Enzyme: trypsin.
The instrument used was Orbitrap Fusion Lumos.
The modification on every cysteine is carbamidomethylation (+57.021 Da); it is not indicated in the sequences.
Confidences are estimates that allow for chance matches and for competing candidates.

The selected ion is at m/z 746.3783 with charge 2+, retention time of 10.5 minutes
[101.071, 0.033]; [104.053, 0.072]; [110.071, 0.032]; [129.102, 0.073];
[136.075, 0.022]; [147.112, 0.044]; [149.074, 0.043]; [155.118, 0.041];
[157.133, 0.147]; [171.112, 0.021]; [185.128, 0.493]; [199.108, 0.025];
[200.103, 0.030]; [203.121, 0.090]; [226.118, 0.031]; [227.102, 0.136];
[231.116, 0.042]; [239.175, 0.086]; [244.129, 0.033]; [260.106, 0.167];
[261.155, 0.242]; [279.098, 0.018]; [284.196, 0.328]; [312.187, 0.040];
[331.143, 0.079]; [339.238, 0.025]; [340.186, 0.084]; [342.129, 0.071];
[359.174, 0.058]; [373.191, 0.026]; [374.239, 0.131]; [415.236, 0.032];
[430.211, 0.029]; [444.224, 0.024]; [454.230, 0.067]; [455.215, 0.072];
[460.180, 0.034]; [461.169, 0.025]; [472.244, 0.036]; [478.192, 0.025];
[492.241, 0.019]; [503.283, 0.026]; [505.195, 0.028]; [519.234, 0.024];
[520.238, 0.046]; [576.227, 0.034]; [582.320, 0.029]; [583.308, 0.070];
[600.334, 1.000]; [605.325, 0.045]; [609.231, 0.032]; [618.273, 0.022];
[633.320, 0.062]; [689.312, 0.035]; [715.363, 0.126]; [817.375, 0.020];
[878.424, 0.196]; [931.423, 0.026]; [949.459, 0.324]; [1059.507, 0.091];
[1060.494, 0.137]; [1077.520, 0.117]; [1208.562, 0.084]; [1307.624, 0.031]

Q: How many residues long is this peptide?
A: Residues: 13.

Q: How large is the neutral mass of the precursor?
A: 1490.742 Da, the result of (m/z minus 1.00728) times 2.

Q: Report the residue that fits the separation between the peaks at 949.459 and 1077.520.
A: The interval measures 128.061 and matches glutamine (Q), residue mass 128.059.

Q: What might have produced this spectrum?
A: LAVMQAYDPEINK
Posterior probability: 0.99

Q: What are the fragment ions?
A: y1 +K at 147.112; y2 +N at 261.155; y3 +I at 374.239; y4 +E at 503.283; y5 +P at 600.334; y6 +D at 715.363; y7 +Y at 878.424; y8 +A at 949.459; y9 +Q at 1077.520; y10 +M at 1208.562; y11 +V at 1307.624; b2 +LA at 185.128; b3 +V at 284.196; b4 +M at 415.236; y1-18 at 129.102; y2-17 at 244.129; y5-18 at 582.320; y5-17 at 583.308; y9-18 at 1059.507; y9-17 at 1060.494; a2 at 157.133; internal-AV at 171.112; internal-PE-28 at 199.108; internal-QA at 200.103; internal-VM-28 at 203.121; internal-PE at 227.102; internal-VM at 231.116; internal-MQ at 260.106; internal-YD at 279.098; internal-MQA at 331.143; internal-PEI at 340.186; internal-DPE at 342.129; internal-VMQ at 359.174; internal-AVMQ at 430.211; internal-PEIN at 454.230; internal-DPEI at 455.215; internal-QAYD at 478.192; internal-YDPE at 505.195; imm Q at 101.071; imm M at 104.053; imm Y at 136.075

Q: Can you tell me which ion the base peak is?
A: Peak at m/z 600.334, assigned y5: the last 5 residues (PEINK), charge 1+.

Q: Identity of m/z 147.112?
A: m/z 147.112: y1, the last residue (K), charge 1+.

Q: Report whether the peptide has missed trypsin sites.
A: Missed cleavages: none.